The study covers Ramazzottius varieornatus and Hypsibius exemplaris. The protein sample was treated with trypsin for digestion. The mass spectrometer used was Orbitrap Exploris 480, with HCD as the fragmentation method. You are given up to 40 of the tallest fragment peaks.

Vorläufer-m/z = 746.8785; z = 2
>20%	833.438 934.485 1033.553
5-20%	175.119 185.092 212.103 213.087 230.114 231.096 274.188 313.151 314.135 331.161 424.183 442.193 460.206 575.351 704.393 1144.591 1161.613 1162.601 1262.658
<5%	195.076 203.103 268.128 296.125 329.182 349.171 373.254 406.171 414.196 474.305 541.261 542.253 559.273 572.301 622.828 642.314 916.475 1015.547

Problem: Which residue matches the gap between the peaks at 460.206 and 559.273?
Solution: The step is 99.067; valine (V) has residue mass 99.068 and matches it.

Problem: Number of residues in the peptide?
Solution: The peptide is 13 residues long.

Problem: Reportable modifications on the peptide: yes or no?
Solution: No reportable modification.

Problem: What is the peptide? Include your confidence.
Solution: ETTQVTEETTVVR (prob. 0.99)

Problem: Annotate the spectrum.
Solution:
175.119	y1
203.103	a2
212.103	internal TQ-H2O
213.087	b2-H2O
230.114	internal TQ
231.096	b2
274.188	y2
313.151	internal TTQ-H2O
314.135	b3-H2O
329.182	internal TQV
331.161	internal TTQ
373.254	y3
442.193	b4-H2O
460.206	b4
474.305	y4
541.261	b5-H2O
559.273	b5
572.301	y10-H2O++
575.351	y5
622.828	y11-H2O++
642.314	b6-H2O
704.393	y6
833.438	y7
916.475	y8-H2O
934.485	y8
1015.547	y9-H2O
1033.553	y9
1144.591	y10-NH3
1161.613	y10
1262.658	y11